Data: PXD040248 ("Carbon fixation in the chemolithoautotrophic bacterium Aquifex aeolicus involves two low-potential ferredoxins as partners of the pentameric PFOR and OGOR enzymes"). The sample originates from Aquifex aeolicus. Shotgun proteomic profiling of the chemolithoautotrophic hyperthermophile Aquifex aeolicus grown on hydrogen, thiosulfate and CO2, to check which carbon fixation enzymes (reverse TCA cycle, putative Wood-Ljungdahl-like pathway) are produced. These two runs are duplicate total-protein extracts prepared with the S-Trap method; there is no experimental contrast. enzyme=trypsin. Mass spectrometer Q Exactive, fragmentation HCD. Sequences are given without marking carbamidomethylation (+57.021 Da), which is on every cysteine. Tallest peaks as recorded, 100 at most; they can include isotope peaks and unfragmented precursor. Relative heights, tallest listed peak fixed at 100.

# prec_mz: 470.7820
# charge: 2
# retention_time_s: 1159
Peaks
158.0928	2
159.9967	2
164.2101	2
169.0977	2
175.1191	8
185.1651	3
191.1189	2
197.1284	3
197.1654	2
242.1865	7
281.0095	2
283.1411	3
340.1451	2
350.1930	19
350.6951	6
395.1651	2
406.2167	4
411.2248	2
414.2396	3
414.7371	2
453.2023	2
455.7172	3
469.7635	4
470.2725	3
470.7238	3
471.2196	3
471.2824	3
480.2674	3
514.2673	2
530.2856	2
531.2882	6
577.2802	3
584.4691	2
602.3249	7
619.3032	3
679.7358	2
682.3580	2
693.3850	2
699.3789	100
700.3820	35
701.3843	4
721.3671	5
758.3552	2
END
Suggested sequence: LKPANLER
ID confidence: near certain
Elemental formula: C41H73N13O12
Precursor error: -0.8 ppm
Matched intensity: 75%
Bonds covered: 5 of 7
Protein match: Glycine cleavage system H protein 2 (gcvH2, O67573)
Organism: Aquifex aeolicus
Order not shown by the fragments: N5-E7
Peak annotations: 699.3789 y6+, 700.3820 y6+ M+1, 350.1930 y6++, 175.1191 y1+, 602.3249 y5+, 242.1865 b2+, 531.2882 y4+, 350.6951 y6++ M+1, 701.3843 y6+ M+2, 283.1411 internal PAN, 197.1284 b4-NH3++, 414.2396 y7++, 158.0928 y1-NH3+, 169.0977 internal PA, 682.3580 y6-NH3+, 414.7371 y7++ M+1, 514.2673 y4-NH3+